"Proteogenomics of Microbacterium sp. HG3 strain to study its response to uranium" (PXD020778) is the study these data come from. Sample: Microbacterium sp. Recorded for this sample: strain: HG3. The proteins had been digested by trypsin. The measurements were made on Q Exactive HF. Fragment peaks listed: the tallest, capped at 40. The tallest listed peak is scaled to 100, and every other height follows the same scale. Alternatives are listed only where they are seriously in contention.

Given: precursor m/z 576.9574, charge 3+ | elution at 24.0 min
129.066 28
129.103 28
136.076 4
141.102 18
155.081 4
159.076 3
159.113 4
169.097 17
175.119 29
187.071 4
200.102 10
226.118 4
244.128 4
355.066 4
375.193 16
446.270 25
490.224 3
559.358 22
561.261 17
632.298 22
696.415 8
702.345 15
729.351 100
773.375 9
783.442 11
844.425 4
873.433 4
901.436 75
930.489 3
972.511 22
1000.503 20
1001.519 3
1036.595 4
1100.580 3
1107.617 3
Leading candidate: TRESLDAAGVPAADAER
Confidence: 99%
Could also be: none
Mods: none; Theoretical neutral mass: 1727.8438 Da; Intensity explained: 71%; Bond coverage: 8 of 16; Observed mass: 1727.850 Da; Order taken from the database: T1-D6, A8-G9, D14-E16
Ion assignments: [(729.351, "y7+"), (901.436, "b9+"), (175.119, "y1+"), (129.066, "int(AG)"), (632.298, "y6+"), (972.511, "a10+"), (1000.503, "b10+"), (141.102, "int(PA-CO)"), (561.261, "y5+"), (169.097, "int(PA)"), (702.345, "b6+"), (200.102, "int(AAG)"), (773.375, "b7+"), (187.071, "int(DA)"), (490.224, "y4+"), (159.076, "int(DA-CO)")]